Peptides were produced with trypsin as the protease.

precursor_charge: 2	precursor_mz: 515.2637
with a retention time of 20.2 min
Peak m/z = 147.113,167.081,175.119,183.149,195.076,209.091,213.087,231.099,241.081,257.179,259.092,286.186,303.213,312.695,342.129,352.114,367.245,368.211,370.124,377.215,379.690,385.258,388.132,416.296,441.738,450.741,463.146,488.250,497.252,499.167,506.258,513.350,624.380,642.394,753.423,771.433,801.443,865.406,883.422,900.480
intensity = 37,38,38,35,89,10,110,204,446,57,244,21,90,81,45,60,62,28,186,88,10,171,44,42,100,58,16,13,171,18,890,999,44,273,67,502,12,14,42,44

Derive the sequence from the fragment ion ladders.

Precursor neutral mass is 1028.513 Da (m/z 515.2637, charge state 2+).

y series, C-terminal residue first, counted from water plus a proton (19.018):
y1 147.113: +128.095 = K
y2 303.213: +156.100 = R
y3 416.296: +113.083 = L/I
y4 513.350: +97.054 = P
y5 642.394: +129.044 = E
y6 771.433: +129.039 = E
y7 900.480: +129.047 = E
Taking the last y ion from MH+ leaves 129.04 = E

b ions in order from the N-terminus, measured from a proton (1.007):
b2 259.092: +258.085 = possibly E + E
b3 388.132: +129.040 = E
b? 883.422: +495.290 = a gap, not read here
From the end of the b ladder to the whole peptide (MH+, less water): 128.09 = K

Record: peptide EEEEPIRK, matched; mass 1028.514 Da, calculated. Caveat: nothing in these steps tells L from I.

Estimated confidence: high, 99%
Peak labels:
513.35  y4
506.26  precursor-H2O^2
771.43  y6
241.08  b2-H2O
642.39  y5
259.09  b2
231.10  a2
370.12  b3-H2O
441.74  y7-H2O^2
303.21  y2
377.22  y6-H2O^2
312.70  y5-H2O^2
753.42  y6-H2O
367.25  internal PIR
450.74  y7^2
257.18  y4^2
624.38  y5-H2O
900.48  y7
388.13  b3
883.42  b7
416.30  y3
147.11  y1
286.19  y2-NH3
499.17  b4-H2O
865.41  b7-H2O